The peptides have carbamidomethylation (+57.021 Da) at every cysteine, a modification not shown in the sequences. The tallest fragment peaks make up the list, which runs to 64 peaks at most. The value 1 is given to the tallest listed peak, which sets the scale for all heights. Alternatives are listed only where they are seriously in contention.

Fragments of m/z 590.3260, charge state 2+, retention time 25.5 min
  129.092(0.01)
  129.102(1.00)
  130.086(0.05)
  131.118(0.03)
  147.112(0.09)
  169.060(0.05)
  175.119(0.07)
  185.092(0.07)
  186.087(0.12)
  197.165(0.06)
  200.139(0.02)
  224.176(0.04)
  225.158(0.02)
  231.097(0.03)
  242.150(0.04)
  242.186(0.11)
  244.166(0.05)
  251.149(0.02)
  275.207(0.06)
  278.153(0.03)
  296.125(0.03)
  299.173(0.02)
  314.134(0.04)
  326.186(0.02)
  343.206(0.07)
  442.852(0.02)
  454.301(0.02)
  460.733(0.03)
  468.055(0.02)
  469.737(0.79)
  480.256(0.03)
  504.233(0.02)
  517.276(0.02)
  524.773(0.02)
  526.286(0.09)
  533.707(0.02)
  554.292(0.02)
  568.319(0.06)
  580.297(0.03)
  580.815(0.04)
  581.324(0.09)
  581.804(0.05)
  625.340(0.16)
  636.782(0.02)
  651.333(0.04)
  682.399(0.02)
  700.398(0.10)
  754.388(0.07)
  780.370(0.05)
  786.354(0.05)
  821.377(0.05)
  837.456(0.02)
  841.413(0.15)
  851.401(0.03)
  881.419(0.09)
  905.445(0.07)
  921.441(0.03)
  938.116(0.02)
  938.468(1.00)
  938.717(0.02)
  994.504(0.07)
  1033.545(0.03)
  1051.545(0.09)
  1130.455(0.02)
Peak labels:
ion	m/z
y1 +R	175.119
y3 +PA	343.206
y5 +PQ	568.319
y6 +G	625.340
y7 +E	754.388
y8 +S	841.413
y9 +P	938.468
y9^2	469.737
y10 +L	1051.545
y10^2	526.286
b2 +KL	242.186
b8	837.456
y3-NH3	326.186
y9-NH3	921.441
y9-H2O^2	460.733
y10-H2O	1033.545
y10-H2O^2	517.276
b2-H2O	224.176
b2-NH3	225.158
precursor-H2O^2	581.324
int. PS	185.092
int. PSE-H2O	296.125
int. PSE	314.134
Top hit: KLPSEGPQPAR
ID confidence: almost certain
Also possible: none in contention
Explained intensity: 54%
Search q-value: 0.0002

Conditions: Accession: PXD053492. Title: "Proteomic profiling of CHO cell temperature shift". The sample is from Cricetulus griseus. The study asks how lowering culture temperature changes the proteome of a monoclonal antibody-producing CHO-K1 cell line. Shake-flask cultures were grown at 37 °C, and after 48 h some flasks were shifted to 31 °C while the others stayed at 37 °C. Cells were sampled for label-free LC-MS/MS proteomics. Recorded for this sample: strain: CHO-K1 (monoclonal antibody producing); material: cells; medium: SFM-II; treatment: temperature shift to 31 °C. enzyme=trypsin. The spectra come from Orbitrap Eclipse, and fragmentation was by HCD.